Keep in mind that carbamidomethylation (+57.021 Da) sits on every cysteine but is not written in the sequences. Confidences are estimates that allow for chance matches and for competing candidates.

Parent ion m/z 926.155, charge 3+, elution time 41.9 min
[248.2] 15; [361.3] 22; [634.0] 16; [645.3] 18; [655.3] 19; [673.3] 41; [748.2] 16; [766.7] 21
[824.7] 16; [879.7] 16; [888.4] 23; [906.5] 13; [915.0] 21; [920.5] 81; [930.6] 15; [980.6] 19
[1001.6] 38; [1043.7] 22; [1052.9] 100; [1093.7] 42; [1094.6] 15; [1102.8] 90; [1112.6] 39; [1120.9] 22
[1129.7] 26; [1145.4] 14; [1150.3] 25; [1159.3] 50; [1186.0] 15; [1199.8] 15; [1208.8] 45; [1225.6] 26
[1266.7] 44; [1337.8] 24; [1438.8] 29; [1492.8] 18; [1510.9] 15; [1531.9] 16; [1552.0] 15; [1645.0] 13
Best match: ENYEHPAATVLLTAHQALEDLVLTK
How sure: confident
Intensity explained: 92%; Neutral mass: 2775.443 Da
Peaks accounted for: y2 (248.2); y3 (361.3); y8 (930.6); y9 (1001.6); y10 (1129.7); y11 (1266.7); y11++ (634.0); y12 (1337.8); y13 (1438.8); y14 (1552.0); y20++ (1052.9); y21++ (1120.9); y21+++ (748.2); y22++ (1186.0); b5 (673.3); b10 (1112.6); b11 (1225.6); b14 (1510.9); b15++ (824.7); b16++ (888.4); b18++ (980.6); b20++ (1102.8); b21++ (1159.3); b22++ (1208.8); y20-H2O++ (1043.7); b5-H2O (655.3); b14-H2O (1492.8); b16-H2O++ (879.7); b17-H2O++ (915.0); b20-H2O++ (1093.7); b21-H2O++ (1150.3); b22-H2O++ (1199.8); a5 (645.3); parent-H2O+++ (920.5)

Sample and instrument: Experimental condition: run type: fraction series; organism: Candidatus Nanohaloarchaeum antarcticus with Halorubrum lacusprofundi (enrichment co-culture); material: cells (whole cell protein extract); extract: SDS-PAGE gel slice, in-gel trypsin digest; fraction: gel slice 52-95 kDa. Digest: trypsin. Instrument = Orbitrap Fusion Lumos. Fragments were measured at unit resolution, so match them within 0.5 m/z.